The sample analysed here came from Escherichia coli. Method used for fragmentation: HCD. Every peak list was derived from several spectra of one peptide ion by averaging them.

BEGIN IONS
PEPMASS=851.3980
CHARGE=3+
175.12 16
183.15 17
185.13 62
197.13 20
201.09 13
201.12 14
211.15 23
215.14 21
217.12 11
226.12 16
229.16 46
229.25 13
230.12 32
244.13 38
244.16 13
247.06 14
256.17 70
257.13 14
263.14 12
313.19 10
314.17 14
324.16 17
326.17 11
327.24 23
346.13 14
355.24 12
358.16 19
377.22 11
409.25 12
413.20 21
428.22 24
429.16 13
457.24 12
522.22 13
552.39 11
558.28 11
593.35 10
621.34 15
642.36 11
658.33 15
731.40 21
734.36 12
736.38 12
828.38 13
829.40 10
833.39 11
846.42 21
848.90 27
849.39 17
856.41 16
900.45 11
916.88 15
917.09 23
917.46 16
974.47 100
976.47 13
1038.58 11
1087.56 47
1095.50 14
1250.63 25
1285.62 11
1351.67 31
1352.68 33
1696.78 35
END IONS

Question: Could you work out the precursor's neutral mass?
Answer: M = (m/z − 1.00728) × 3 = 2551.172 Da.

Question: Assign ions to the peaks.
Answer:
b2: 185.13
int AE: 201.09
int VT: 201.12
y2-17: 229.16
int PC[+45.9877]: 247.06
b3: 256.17
int YV: 263.14
int AAVA: 313.19
a4: 327.24
int PC[+45.9877]V: 346.13
b4: 355.24
y3: 409.25
y7: 731.40
y8-17: 829.40
y8: 846.42
y16^2: 848.90
y16^2 isotope: 849.39
b9: 856.41
y9: 917.46
y10: 974.47
y11: 1087.56
y12: 1250.63
y13: 1351.67
y13 isotope: 1352.68
y16: 1696.78

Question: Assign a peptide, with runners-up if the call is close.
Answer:
1. IAAVAEDGEPC[+45.9877]VTYIGADGAGHYVK - confident

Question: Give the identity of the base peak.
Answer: mz=974.47; ion=y10; description=the last 10 residues (GADGAGHYVK), charge 1+

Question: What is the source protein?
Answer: 6-phosphogluconate dehydrogenase, decarboxylating (gnd, P00350), residues 159 to 183.

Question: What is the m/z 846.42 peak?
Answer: m/z 846.42 is labelled y8, which refers to the last 8 residues (DGAGHYVK), charge 1+.